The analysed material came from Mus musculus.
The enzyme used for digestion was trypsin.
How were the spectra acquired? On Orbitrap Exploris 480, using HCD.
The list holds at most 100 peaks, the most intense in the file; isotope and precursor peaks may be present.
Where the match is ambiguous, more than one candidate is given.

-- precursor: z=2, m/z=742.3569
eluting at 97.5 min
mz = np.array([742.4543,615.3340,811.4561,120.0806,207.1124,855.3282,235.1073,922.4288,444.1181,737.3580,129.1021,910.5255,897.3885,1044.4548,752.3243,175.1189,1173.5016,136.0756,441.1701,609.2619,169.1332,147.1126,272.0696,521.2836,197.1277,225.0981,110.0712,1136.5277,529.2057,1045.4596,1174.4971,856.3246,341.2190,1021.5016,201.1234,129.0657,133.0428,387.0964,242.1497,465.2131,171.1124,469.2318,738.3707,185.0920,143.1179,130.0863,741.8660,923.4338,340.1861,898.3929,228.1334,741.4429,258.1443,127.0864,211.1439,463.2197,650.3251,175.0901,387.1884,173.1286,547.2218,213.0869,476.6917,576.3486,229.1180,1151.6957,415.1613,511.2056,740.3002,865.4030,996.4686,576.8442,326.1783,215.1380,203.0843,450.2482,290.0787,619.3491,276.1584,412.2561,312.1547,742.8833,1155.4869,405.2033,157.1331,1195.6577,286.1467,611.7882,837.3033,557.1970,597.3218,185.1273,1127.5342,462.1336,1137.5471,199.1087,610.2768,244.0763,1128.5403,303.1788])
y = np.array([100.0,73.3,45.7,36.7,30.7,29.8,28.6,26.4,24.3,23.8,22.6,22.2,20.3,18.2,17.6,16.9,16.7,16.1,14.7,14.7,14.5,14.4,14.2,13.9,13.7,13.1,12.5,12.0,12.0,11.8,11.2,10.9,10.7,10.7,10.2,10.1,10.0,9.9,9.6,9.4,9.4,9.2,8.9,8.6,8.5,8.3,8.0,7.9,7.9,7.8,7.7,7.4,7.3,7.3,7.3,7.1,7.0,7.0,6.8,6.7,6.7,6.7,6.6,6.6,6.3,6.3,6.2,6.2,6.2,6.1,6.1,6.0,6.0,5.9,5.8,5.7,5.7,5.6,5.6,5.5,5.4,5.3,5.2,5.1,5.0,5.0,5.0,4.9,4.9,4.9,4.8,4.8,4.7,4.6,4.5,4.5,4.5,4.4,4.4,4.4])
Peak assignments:
147.1126  y1
465.2131  y4
752.3243  y7
865.4030  y8
922.4288  y9
1021.5016  y10
1136.5277  y11
235.1073  b2
463.2197  b4
129.1021  y1-H2O
130.0863  y1-NH3
207.1124  a2
120.0806  Imm-F
133.0428  Imm-C(cam)
923.4338  y9 isotope
Proposed peptide: SFIDVGLGTEC[Carbamidomethyl]ASK
Estimated confidence: near certain, 99%
Formula: C63H102N16O23S | From protein: A-kinase anchor protein 13 (Akap13, E9Q394) | Location: 1382-1395 | Residues whose order the peaks leave open: S1-F2, G8-E10, C11-S13